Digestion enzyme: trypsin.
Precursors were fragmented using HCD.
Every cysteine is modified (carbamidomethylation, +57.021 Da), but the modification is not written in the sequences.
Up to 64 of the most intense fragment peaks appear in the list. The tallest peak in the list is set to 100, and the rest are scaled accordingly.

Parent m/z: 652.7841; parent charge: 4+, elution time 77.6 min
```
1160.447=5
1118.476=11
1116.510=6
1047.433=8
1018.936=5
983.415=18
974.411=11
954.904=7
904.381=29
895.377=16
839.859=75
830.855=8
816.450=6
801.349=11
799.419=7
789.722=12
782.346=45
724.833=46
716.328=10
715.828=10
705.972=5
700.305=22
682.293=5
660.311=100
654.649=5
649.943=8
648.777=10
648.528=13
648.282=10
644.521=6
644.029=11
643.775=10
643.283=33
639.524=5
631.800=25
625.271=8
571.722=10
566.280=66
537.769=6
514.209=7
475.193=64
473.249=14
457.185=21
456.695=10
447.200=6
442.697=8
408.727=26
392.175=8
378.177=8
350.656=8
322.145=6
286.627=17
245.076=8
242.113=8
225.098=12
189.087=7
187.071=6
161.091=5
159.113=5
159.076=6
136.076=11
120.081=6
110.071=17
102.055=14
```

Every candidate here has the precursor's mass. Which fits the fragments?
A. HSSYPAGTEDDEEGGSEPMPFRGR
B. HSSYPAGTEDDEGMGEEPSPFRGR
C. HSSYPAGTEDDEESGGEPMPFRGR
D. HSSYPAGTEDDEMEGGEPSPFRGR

Candidate B.

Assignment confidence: secure
Peaks accounted for: 816.450 -> y7 | 408.727 -> y7(2+) | 473.249 -> y8(2+) | 537.769 -> y9(2+) | 566.280 -> y10(2+) | 631.800 -> y11(2+) | 660.311 -> y12(2+) | 724.833 -> y13(2+) | 782.346 -> y14(2+) | 839.859 -> y15(2+) | 904.381 -> y16(2+) | 954.904 -> y17(2+) | 983.415 -> y18(2+) | 1018.936 -> y19(2+) | 225.098 -> b2 | 475.193 -> b4 | 286.627 -> b5(2+) | 643.283 -> b6 | 322.145 -> b6(2+) | 700.305 -> b7 | 350.656 -> b7(2+) | 801.349 -> b8 | 1160.447 -> b11 | 799.419 -> y7-NH3 | 715.828 -> y13-H2O(2+) | 830.855 -> y15-H2O(2+) | 895.377 -> y16-H2O(2+) | 974.411 -> y18-H2O(2+) | 457.185 -> b4-H2O | 625.271 -> b6-H2O | 682.293 -> b7-H2O | 392.175 -> b8-H2O(2+) | 456.695 -> b9-H2O(2+) | 514.209 -> b10-H2O(2+) | 571.722 -> b11-H2O(2+) | 447.200 -> a4 | 648.282 -> p-H2O(4+) | 648.528 -> p-NH3(4+) | 159.076 -> GT internal | 187.071 -> EG internal | 245.076 -> ED internal | 102.055 -> imm. E | 110.071 -> imm. H | 120.081 -> imm. F | 136.076 -> imm. Y | 648.777 -> p-NH3(4+) 13C | 716.328 -> y13-H2O(2+) 13C